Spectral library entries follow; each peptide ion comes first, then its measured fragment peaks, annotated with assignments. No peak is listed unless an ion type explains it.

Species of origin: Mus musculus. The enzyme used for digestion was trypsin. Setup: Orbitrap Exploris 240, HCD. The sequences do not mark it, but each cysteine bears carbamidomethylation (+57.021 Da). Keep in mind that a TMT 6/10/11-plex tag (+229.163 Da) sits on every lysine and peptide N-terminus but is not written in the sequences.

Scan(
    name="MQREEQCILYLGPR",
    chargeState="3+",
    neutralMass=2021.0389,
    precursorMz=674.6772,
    ms2=[(112.085,23,"imm(R-NH3)"),(133.041,30,"imm(C(cam))"),(136.074,65,"imm(Y)"),(155.079,12,"int(GP)"),(158.090,20,"y1-NH3"),(175.116,41,"y1"),(230.167,38,"intact tag"),(255.141,56,"y2-NH3"),(272.167,18,"y2"),(312.162,73,"y3-NH3"),(329.188,42,"y3"),(361.205,21,"b1"),(425.244,20,"y4-NH3"),(442.270,40,"y4"),(452.225,21,"b5 2+"),(489.262,23,"b2"),(516.253,23,"b6 2+"),(596.267,100,"b7 2+"),(605.331,82,"y5"),(628.334,33,"b3-NH3"),(652.808,84,"b8 2+"),(709.349,99,"b9 2+"),(718.413,100,"y6"),(757.374,45,"b4-NH3"),(790.879,31,"b10 2+"),(831.494,41,"y7"),(886.414,36,"b5-NH3"),(903.441,12,"b5"),(991.523,45,"y8"),(1014.471,24,"b6-NH3"),(1102.555,13,"y9-NH3"),(1103.563,13,"y9-NH3 isotope"),(1104.570,14,"y9-NH3 2nd isotope"),(1119.579,30,"y9"),(1174.497,13,"b7-NH3"),(1248.618,20,"y10"),(1377.661,19,"y11")]
)
Confidence: 99%

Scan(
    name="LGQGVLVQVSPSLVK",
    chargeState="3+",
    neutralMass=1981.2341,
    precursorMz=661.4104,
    ms2=[(157.095,5,"int(GV)"),(167.079,8,"int(SP-H2O)"),(185.089,10,"int(SP)"),(185.162,7,"int(VL-CO)"),(187.105,3,"int(VS)"),(200.136,6,"int(VQ-CO)"),(213.156,5,"int(VL)"),(228.131,13,"int(VQ)"),(230.166,31,"intact tag"),(280.161,3,"int(PSL-H2O)"),(297.151,5,"int(QVS-H2O)"),(298.171,7,"int(PSL)"),(315.160,3,"int(QVS)"),(343.249,5,"b1"),(376.270,46,"y1"),(386.754,5,"y5 2+"),(400.269,5,"b2"),(475.336,39,"y2"),(528.325,9,"b3"),(585.346,45,"b4"),(588.418,20,"y3"),(656.419,24,"a5"),(675.447,27,"y4"),(684.412,100,"b5"),(769.499,8,"a6"),(772.499,59,"y5"),(797.494,98,"b6"),(859.530,31,"y6"),(868.570,5,"a7"),(896.560,36,"b7"),(958.599,7,"y7"),(996.626,3,"a8"),(997.629,4,"a8 isotope"),(1024.617,23,"b8"),(1123.685,2,"b9"),(1210.716,2,"b10")]
)
Confidence: 99%

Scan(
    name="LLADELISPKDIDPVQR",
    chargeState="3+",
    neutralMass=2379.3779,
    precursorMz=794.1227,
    ms2=[(169.131,1,"int(PV-CO)"),(175.116,12,"y1"),(185.126,1,"int(LA)"),(197.125,1,"int(PV)"),(230.166,20,"intact tag"),(286.146,5,"y2-NH3"),(300.150,1,"int(LAD)"),(315.254,8,"a1"),(325.182,2,"int(PVQ)"),(343.248,12,"b1"),(428.336,2,"a2"),(429.191,3,"int(LADE)"),(456.331,9,"b2"),(481.280,2,"y4-H2O"),(482.263,6,"y4-NH3"),(499.290,100,"y4"),(527.367,5,"b3"),(570.336,3,"int(PKD)"),(642.392,18,"b4"),(648.868,6,"y9 2+"),(657.366,3,"int(SPKD)"),(692.381,3,"y10 2+"),(727.396,8,"y6"),(743.438,3,"a5"),(771.431,22,"b5"),(798.444,10,"int(PKDID)"),(827.482,8,"b11 2+"),(856.520,3,"a6"),(884.023,2,"b12 2+"),(884.514,16,"b6"),(941.534,16,"b13 2+"),(997.598,6,"b7"),(1084.628,4,"b8"),(1296.729,4,"y9"),(1383.759,4,"y10"),(1496.840,2,"y11")]
)
Confidence: 99%

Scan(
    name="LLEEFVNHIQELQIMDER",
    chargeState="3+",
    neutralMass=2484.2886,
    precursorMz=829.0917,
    ms2=[(110.070,100,"imm(H)"),(120.079,25,"imm(F)"),(175.116,20,"y1"),(223.152,8,"int(HI-CO)"),(224.111,8,"int(NH-CO)"),(230.166,11,"intact tag"),(242.146,5,"int(IQ)"),(251.146,5,"int(HI)"),(252.105,4,"int(NH)"),(304.157,63,"y2"),(315.254,4,"a1"),(343.249,7,"b1"),(353.177,6,"int(IQE-H2O)"),(371.187,9,"int(IQE)"),(402.157,3,"y3-NH3"),(419.182,4,"y3"),(456.331,9,"b2"),(499.244,3,"int(QELQ)"),(550.220,7,"y4"),(585.371,19,"b3"),(597.810,6,"b8-NH3 2+"),(606.326,15,"b8 2+"),(663.303,6,"y5"),(686.417,9,"a4"),(714.411,52,"b4"),(726.894,4,"b10 2+"),(791.356,10,"y6"),(791.414,5,"b11 2+"),(833.481,12,"a5"),(861.477,60,"b5"),(904.441,11,"y7"),(932.550,5,"a6"),(960.544,35,"b6"),(1015.466,3,"y16 2+"),(1033.479,16,"y8"),(1046.591,10,"a7"),(1074.584,49,"b7"),(1143.532,7,"y9-H2O"),(1144.510,12,"y9-NH3"),(1161.536,36,"y9"),(1194.616,5,"b8-NH3"),(1274.614,16,"y10"),(1411.678,4,"y11")]
)
Confidence: 99%